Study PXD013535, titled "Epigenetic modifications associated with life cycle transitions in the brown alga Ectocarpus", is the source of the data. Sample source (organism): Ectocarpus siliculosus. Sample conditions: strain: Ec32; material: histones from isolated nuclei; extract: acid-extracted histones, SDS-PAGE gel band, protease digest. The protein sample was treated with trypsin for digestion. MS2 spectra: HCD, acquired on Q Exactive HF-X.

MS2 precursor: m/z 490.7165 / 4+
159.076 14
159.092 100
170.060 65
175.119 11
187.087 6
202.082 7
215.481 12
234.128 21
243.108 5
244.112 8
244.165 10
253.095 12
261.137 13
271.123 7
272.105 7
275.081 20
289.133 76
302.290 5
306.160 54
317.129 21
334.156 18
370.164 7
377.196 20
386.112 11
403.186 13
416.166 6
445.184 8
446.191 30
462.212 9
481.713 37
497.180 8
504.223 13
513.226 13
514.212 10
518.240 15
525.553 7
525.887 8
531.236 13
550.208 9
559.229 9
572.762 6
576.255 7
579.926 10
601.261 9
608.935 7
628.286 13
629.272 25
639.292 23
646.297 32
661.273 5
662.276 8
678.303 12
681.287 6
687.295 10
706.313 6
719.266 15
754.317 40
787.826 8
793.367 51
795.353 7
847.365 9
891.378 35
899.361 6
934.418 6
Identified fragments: {"y(1)": 175.119, "y(3)": 377.196, "y(5)": 639.292, "y(6)": 754.317, "y(7)": 891.378, "y(7)^2": 446.191, "y(11)^2": 662.276, "y(13)^2": 787.826, "y(13)^3": 525.553, "y(16)^3": 601.261, "b(2)": 159.076, "b(9)": 899.361, "int(SGG)": 202.082, "y(13)^3 13C": 525.887}
Best hit: ASGGLHNDM[+15.9949]AVHDFDMAR (prob. 99%)
Precursor mass error: +0.3 ppm
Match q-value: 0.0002
Protein match: Inositol 2-dehydrogenase (Esi_0022_0162, D8LIK6)
Location: 167-184
Observed mass: 1958.837 Da